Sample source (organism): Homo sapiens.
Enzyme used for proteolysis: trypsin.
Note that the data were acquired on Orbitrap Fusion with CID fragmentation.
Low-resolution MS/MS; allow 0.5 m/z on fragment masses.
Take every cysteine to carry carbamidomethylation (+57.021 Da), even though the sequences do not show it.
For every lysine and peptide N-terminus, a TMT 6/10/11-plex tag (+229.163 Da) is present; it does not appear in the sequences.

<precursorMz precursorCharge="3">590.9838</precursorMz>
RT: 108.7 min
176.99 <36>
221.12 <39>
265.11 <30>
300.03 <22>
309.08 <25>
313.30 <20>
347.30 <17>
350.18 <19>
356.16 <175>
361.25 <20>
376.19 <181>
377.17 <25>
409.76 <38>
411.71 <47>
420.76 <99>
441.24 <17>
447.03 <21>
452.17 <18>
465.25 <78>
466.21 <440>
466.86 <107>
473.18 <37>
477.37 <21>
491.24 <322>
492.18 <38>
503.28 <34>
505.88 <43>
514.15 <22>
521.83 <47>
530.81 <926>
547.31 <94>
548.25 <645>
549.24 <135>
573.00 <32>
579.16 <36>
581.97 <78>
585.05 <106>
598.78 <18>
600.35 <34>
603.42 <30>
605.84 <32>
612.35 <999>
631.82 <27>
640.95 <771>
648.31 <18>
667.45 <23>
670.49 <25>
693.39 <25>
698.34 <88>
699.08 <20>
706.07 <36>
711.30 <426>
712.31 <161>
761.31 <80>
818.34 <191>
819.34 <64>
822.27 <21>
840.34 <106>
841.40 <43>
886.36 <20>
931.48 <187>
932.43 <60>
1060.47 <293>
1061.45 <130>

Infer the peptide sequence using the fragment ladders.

Neutral mass 1769.930 Da (precursor m/z 590.9838, 3+).

Series: y; read from: C-terminus; start: water plus a proton (19.018):
y1 376.19: +357.17 = K(+229.16)
y2 491.24: +115.05 = D
y3 548.25: +57.01 = G
y4 711.30: +163.05 = Y
y5 840.34: +129.04 = E
Last y ion to whole peptide (MH+): 930.60 = residues not identified by this step

The b series goes from the N-terminus, and its starting value is a proton (1.007):
b ion 547.31: +546.30 = a gap that may be M + W, after taking off the terminal +229.16 (this step gives no order)
b ion 648.31: +101.00 = T
b ion 761.31: +113.00 = L/I
b ion 818.34: +57.03 = G
b ion 931.48: +113.14 = L/I
b ion 1060.47: +128.99 = E

From these steps alone: (546.30 Da)TLGLEYGDK. Read L as L or I.

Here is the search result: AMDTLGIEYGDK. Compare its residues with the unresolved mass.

- [TMT6plex]-AMD: calculated 546.267, observed 546.30
Calculated mass 1769.928 Da; observed 1769.930 Da.

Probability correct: 0.99
Marked peaks: y1 +K at 376.19; y2 +D at 491.24; y3 +G at 548.25; y4 +Y at 711.30; y4++ at 356.16; y5 +E at 840.34; y5++ at 420.76; y6++ +I at 477.37; y7++ +G at 505.88; y10++ +DTL at 670.49; b3 +AMD at 547.31; b4 +T at 648.31; b5 +L at 761.31; b6 +G at 818.34; b6++ at 409.76; b7 +I at 931.48; b7++ at 466.21; b8 +E at 1060.47; b8++ at 530.81; b9++ +Y at 612.35; b10++ +G at 640.95; b11++ +D at 698.34; y2-H2O at 473.18; y4-H2O at 693.39; y5-H2O at 822.27; b8-H2O++ at 521.83; b10-H2O++ at 631.82; prec-H2O+++ at 585.05; y1 isotope at 377.17; y2 isotope at 492.18; y3 isotope at 549.24; y4 isotope at 712.31; b6 isotope at 819.34; y5 isotope at 841.40; b7 isotope at 932.43; b8 isotope at 1061.45